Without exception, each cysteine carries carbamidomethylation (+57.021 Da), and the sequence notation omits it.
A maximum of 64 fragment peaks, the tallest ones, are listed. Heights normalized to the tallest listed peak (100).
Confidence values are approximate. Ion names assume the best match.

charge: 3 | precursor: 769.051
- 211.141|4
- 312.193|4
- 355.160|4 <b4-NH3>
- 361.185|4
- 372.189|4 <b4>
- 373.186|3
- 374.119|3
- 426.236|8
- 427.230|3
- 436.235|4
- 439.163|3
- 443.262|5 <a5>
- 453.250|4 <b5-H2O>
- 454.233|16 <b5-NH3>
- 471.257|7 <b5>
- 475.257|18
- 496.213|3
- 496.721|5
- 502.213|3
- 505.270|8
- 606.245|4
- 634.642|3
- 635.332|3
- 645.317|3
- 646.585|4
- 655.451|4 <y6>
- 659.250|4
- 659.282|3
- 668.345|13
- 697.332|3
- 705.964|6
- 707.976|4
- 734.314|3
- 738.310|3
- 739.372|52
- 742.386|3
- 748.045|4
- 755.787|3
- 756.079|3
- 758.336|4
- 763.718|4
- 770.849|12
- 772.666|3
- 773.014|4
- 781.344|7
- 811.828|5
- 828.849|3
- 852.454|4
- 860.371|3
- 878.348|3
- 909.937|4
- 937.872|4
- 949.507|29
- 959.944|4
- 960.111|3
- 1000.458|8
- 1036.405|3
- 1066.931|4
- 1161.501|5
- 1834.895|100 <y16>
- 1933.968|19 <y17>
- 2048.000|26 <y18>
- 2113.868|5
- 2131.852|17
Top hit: GTVNVPCDLTSEDFDLPLKGK
Probability: 60%
Neutral mass: 2304.131 Da

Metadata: The sample was prepared from Flavobacterium johnsoniae. The proteins underwent trypsin digestion. Analysis was carried out on timsTOF Pro.